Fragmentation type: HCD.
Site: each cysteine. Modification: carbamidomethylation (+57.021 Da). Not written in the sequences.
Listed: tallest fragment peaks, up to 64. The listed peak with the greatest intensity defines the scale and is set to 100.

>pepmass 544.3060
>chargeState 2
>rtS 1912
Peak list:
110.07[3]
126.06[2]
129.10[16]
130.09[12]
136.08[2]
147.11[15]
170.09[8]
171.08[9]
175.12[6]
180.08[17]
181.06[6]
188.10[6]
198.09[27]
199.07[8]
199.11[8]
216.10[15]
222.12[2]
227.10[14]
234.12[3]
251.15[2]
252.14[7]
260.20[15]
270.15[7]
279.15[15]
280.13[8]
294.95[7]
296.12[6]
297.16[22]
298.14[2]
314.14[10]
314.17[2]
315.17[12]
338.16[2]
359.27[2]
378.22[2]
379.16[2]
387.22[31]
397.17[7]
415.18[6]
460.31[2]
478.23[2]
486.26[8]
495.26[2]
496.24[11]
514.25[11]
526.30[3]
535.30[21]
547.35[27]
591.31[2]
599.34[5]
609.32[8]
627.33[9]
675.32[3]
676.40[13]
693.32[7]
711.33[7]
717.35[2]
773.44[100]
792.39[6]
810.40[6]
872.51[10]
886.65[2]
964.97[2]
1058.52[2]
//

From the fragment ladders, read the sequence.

The 2+ precursor at m/z 544.3060 corresponds to a neutral mass of 1086.597 Da.

The y-ion series, read from the C-terminus, with a start of 19.018 (water plus a proton):
y1 147.11: +128.09 = K
y2 260.20: +113.09 = L/I
y3 359.27: +99.07 = V
y4 460.31: +101.04 = T
y5 547.35: +87.04 = S
y6 676.40: +129.05 = E
y7 773.44: +97.04 = P
y8 872.51: +99.07 = V
Beyond the last y ion, up to the whole peptide (MH+): 215.09 = a gap that fits N + T, or Q + S (order open)

Here is the b series, read from the N-terminus and starting from a proton (1.007):
b2 216.10: +215.09 = a gap that fits N + T, or Q + S (order open)
b3 315.17: +99.07 = V

Partial sequence: [gap 215.09]VPESTVLK. Each L may be isoleucine.

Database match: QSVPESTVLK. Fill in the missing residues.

QS weighs 215.091, for the gap of 215.09.
Whole peptide: calculated 1086.592 Da, measured 1086.597.

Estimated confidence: 0.99
Ions assigned: 129.10: y1-18; 130.09: y1-17; 147.11: y1; 188.10: a2; 198.09: b2-18; 199.07: b2-17; 199.11: int. PE-28; 216.10: b2; 227.10: int. PE; 260.20: y2; 296.12: int. PES-18; 297.16: b3-18; 298.14: b3-17; 314.14: int. PES; 315.17: b3; 359.27: y3; 378.22: y7-18^2+; 387.22: y7^2+; 415.18: int. PEST; 460.31: y4; 514.25: int. PESTV; 535.30: precursor-18^2+; 547.35: y5; 627.33: int. PESTVL; 676.40: y6; 711.33: b7-18; 773.44: y7; 810.40: b8-18; 872.51: y8